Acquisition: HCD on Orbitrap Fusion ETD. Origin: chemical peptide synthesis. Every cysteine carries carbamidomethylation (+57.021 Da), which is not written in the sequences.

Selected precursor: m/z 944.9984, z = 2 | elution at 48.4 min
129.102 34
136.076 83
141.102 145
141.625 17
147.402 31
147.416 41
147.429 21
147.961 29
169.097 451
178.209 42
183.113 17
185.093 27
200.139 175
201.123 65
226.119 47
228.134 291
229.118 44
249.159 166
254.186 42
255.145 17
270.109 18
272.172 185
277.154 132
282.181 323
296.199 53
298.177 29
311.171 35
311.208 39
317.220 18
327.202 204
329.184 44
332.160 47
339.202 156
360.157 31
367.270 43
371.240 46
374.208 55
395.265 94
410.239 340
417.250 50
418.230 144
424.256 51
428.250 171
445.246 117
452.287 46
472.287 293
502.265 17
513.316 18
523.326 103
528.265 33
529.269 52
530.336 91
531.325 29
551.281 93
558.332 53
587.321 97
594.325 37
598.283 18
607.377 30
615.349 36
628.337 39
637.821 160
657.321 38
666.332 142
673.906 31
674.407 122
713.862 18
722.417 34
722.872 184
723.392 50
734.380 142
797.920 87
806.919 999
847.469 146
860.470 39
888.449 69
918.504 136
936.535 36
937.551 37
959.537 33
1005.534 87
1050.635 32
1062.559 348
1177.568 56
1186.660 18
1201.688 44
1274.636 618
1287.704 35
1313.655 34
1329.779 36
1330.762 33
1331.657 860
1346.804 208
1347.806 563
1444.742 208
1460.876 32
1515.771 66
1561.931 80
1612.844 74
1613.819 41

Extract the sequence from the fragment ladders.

Precursor at m/z 944.9984 and 2+, hence neutral mass 1887.982 Da.

y series (read from the C-terminus; start 19.018, water plus a proton):
y2 272.172: +253.154 = maybe P + R; order not shown
y3 371.240: +99.068 = V
y4 472.287: +101.047 = T
y5 587.321: +115.034 = D
y6 734.380: +147.059 = F
y7 847.469: +113.089 = L/I
y8 918.504: +71.035 = A
y9 1005.534: +87.030 = S
y10 1062.559: +57.025 = G
y12 1274.636: +212.077 = maybe D + P; order not shown
y13 1331.657: +57.021 = G
y14 1444.742: +113.085 = L/I
y15 1515.771: +71.029 = A
Step from the final y ion to the whole peptide (MH+): 373.22 = residues not identified by this step

b series, reading in from the N-terminus, initial value a proton (1.007):
b2 277.154: +276.147 = maybe L/I + Y; order not shown
b3 374.208: +97.054 = P
b4 445.246: +71.038 = A
b5 558.332: +113.086 = L/I
b6 615.349: +57.017 = G

From these steps alone: (276.147 Da)PALG(212.077 Da)GSALFDTV(253.154 Da). Read L as L or I.

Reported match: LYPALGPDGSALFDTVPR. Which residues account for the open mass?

276.147 Da is LY, whose residues add up to 276.147.
212.077 Da is PD, whose residues add up to 212.080.
253.154 Da is PR, whose residues add up to 253.154.
The whole peptide comes to 1887.973 Da, against 1887.982 measured.

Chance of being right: 0.99
Peak assignments: 272.172 -> y2, 371.240 -> y3, 472.287 -> y4, 587.321 -> y5, 734.380 -> y6, 847.469 -> y7, 918.504 -> y8, 1005.534 -> y9, 1062.559 -> y10, 1274.636 -> y12, 637.821 -> y12^2, 1331.657 -> y13, 666.332 -> y13^2, 1444.742 -> y14, 722.872 -> y14^2, 1515.771 -> y15, 1612.844 -> y16, 806.919 -> y16^2, 888.449 -> y17^2, 277.154 -> b2, 374.208 -> b3, 445.246 -> b4, 558.332 -> b5, 615.349 -> b6, 255.145 -> y2-17, 1313.655 -> y13-18, 657.321 -> y13-18^2, 713.862 -> y14-18^2, 797.920 -> y16-18^2, 249.159 -> a2, 417.250 -> a4, 530.336 -> a5, 141.102 -> internal PA-28, 169.097 -> internal PA, 183.113 -> internal TV-18, 201.123 -> internal TV, 270.109 -> internal GPD, 282.181 -> internal PAL, 298.177 -> internal TVP, 329.184 -> internal GSAL, 332.160 -> internal YPA, 339.202 -> internal PALG, 551.281 -> internal PALGPD, 136.076 -> imm(Y)